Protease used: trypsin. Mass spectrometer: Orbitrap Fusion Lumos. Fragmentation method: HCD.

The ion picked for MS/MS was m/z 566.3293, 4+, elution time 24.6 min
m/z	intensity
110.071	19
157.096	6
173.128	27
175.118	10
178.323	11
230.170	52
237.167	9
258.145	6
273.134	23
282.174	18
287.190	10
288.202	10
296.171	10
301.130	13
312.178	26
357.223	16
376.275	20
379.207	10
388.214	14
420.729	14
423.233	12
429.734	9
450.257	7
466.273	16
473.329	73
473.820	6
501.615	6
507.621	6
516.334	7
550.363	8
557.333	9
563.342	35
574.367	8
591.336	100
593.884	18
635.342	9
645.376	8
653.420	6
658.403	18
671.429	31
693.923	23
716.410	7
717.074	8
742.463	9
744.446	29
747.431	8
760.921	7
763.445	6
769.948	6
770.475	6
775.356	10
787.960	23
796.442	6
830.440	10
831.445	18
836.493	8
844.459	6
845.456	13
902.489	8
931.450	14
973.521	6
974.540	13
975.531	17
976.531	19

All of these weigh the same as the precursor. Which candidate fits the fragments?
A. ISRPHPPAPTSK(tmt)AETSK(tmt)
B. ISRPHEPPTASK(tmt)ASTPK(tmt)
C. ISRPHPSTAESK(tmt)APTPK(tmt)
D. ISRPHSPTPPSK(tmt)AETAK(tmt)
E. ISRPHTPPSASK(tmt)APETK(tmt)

Candidate C. Matched ions (b and y): 7 for A, 9 for B, 20 for C, 10 for D and 7 for E.

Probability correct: 0.99
Assignments: {"376.275": "y1", "473.329": "y2", "237.167": "y2 2+", "671.429": "y4", "742.463": "y5", "550.363": "y6 2+", "593.884": "y7 2+", "658.403": "y8 2+", "693.923": "y9 2+", "744.446": "y10 2+", "787.960": "y11 2+", "836.493": "y12 2+", "717.074": "y16 3+", "357.223": "b3", "591.336": "b5", "296.171": "b5 2+", "388.214": "b7 2+", "760.921": "b12 2+", "507.621": "b12 3+", "796.442": "b13 2+", "653.420": "y4-H2O", "379.207": "b7-H2O 2+", "429.734": "b8-H2O 2+", "173.128": "a2", "563.342": "a5", "516.334": "internal-SK(tmt)A", "645.376": "internal-AESK(tmt)", "110.071": "H immonium", "230.170": "intact tag"}